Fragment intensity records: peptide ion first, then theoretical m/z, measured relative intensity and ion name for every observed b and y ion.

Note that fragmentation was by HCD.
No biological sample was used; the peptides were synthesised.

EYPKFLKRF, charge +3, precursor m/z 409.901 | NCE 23
peak 166.086 I=54 y1 / peak 225.645 I=50 y3++ / peak 282.187 I=109 y4++ / peak 293.113 I=277 b2 / peak 322.187 I=117 y2
peak 355.721 I=263 y5++ / peak 419.769 I=773 y6++ / peak 450.282 I=554 y3 / peak 468.295 I=9999 y7++ / peak 531.808 I=461 b8++
peak 549.827 I=468 y8++ / peak 563.366 I=221 y4 / peak 710.435 I=613 y5 / peak 838.530 I=54 y6

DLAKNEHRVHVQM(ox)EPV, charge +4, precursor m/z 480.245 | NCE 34
peak 118.086 I=4245 y1 / peak 215.139 I=5580 y2 / peak 229.118 I=4091 b2 / peak 300.155 I=222 b3 / peak 400.879 I=433 b10+++
peak 428.250 I=1069 b4 / peak 433.902 I=913 b11+++ / peak 476.588 I=9999 b12+++ / peak 482.752 I=297 b8++ / peak 525.600 I=7143 b13+++
peak 532.286 I=1213 b9++ / peak 540.275 I=597 y13+++ / peak 555.790 I=464 y9++ / peak 568.614 I=2834 b14+++ / peak 600.815 I=3774 b10++
peak 600.965 I=440 b15+++ / peak 650.349 I=3613 b11++ / peak 671.336 I=551 b6 / peak 714.379 I=3191 b12++ / peak 787.896 I=752 b13++
peak 852.418 I=318 b14++

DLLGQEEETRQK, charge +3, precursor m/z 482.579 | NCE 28
peak 138.089 I=38 y2++ / peak 147.113 I=134 y1 / peak 229.118 I=1950 b2 / peak 266.664 I=37 y4++ / peak 275.171 I=61 y2
peak 331.185 I=27 y5++ / peak 342.202 I=157 b3 / peak 395.706 I=69 y6++ / peak 399.224 I=26 b4 / peak 431.272 I=80 y3
peak 460.228 I=306 y7++ / peak 524.257 I=492 y8++ / peak 532.320 I=294 y4 / peak 552.768 I=6840 y9++ / peak 609.310 I=9999 y10++
peak 656.325 I=28 b6 / peak 661.363 I=278 y5 / peak 665.852 I=38 y11++ / peak 790.405 I=415 y6 / peak 919.448 I=547 y7
peak 1047.506 I=21 y8 / peak 1104.528 I=80 y9

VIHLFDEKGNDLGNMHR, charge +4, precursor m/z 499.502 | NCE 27
peak 175.119 I=2329 y1 / peak 213.160 I=617 b2 / peak 279.134 I=696 y4++ / peak 307.645 I=610 y5++ / peak 312.178 I=1758 y2
peak 350.219 I=2895 b3 / peak 364.187 I=1766 y6++ / peak 424.203 I=2580 y11+++ / peak 443.218 I=2065 y3 / peak 463.303 I=659 b4
peak 507.233 I=1789 y9++ / peak 511.569 I=575 y13+++ / peak 549.263 I=926 y14+++ / peak 557.261 I=1837 y4 / peak 594.950 I=9999 y15+++
peak 614.283 I=4145 y5 / peak 632.644 I=707 y16+++ / peak 634.817 I=5307 b11++ / peak 725.398 I=3166 b6 / peak 766.849 I=1719 y13++
peak 823.391 I=1542 y14++ / peak 854.441 I=683 b7